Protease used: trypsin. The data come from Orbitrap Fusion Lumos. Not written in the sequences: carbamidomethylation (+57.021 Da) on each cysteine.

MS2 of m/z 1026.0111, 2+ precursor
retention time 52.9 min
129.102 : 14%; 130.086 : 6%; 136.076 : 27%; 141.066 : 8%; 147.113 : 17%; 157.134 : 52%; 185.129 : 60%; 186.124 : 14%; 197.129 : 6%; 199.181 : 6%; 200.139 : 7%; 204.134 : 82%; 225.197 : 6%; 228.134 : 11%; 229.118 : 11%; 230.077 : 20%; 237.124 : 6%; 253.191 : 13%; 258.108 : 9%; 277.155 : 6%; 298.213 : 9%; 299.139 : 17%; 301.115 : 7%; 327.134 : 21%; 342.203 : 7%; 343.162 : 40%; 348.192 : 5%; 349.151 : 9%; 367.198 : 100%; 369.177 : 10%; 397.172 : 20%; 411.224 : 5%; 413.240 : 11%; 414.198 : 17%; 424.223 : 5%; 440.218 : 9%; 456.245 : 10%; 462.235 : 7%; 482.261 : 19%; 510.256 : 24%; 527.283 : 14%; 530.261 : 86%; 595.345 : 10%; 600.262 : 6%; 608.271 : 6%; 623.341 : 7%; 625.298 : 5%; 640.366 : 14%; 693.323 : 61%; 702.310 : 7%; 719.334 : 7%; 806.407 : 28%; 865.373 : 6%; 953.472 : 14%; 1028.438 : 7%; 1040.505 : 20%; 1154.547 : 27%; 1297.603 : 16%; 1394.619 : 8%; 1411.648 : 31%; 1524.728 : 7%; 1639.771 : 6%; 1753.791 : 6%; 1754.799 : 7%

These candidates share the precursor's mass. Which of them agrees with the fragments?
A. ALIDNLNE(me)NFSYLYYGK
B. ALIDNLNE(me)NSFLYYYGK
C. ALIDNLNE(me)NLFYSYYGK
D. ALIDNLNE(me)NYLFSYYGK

B - ALIDNLNE(me)NSFLYYYGK.

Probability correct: 0.90
Fragment ions: y1 at 147.113, y2 at 204.134, y3 at 367.198, y4 at 530.261, y5 at 693.323, y6 at 806.407, y7 at 953.472, y8 at 1040.505, y9 at 1154.547, y10 at 1297.603, y11 at 1411.648, y12 at 1524.728, y14 at 1753.791, b2 at 185.129, b3 at 298.213, b4 at 413.240, b5 at 527.283, b6 at 640.366, y1-H2O at 129.102, y1-NH3 at 130.086, y2-H2O at 186.124, y11-NH3 at 1394.619, b5-NH3 at 510.256, b6-NH3 at 623.341, a2 at 157.134, internal-NL-CO at 200.139, internal-NL at 228.134, internal-ID at 229.118, internal-DN at 230.077, internal-NE(me) at 258.108, internal-LY at 277.155, internal-YY-CO at 299.139, internal-YY at 327.134, internal-LID at 342.203, internal-IDN at 343.162, internal-SFL at 348.192, internal-NSF at 349.151, internal-FLY at 424.223, internal-LYY at 440.218, internal-LIDN at 456.245, internal-NSFL at 462.235, imm Y at 136.076, y14 isotope at 1754.799